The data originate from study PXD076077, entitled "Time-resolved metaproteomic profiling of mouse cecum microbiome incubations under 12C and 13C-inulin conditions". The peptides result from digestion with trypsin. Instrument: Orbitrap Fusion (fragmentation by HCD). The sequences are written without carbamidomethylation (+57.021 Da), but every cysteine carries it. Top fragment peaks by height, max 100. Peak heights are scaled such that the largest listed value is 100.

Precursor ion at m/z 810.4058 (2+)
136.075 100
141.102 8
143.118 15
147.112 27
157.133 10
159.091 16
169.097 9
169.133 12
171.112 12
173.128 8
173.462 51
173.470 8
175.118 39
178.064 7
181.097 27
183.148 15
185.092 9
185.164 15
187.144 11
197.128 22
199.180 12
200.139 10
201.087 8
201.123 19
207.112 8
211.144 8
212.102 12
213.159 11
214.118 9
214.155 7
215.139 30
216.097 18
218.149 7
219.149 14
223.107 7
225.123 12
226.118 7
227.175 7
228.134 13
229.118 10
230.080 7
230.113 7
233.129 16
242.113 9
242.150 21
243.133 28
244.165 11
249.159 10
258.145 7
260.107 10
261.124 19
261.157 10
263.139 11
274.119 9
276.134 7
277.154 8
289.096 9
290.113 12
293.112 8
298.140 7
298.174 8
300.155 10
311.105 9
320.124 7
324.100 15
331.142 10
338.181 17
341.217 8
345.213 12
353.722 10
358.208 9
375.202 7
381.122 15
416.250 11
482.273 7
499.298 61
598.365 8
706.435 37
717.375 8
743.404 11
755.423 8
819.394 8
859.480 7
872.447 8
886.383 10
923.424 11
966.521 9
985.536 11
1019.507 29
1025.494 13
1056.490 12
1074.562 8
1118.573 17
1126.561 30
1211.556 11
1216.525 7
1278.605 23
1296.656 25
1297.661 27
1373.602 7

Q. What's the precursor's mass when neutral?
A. 1618.797 Da, found by subtracting 1.00728 from the m/z and multiplying the difference by 2.

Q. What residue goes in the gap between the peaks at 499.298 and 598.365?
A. The difference is 99.067, which corresponds to valine (V), residue mass 99.068.

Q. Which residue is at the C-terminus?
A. R = arginine.

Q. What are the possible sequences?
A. ELVCVCNFVPVQR
Estimated confidence: 0.99
Close rivals: none

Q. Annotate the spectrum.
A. y1 175.118; y4 499.298; y5 598.365; y7 859.480; y8 1019.507; y9 1118.573; y10 1278.605; b2 243.133; y4-NH3 482.273; b2-H2O 225.123; a2 215.139

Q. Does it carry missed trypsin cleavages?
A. Zero.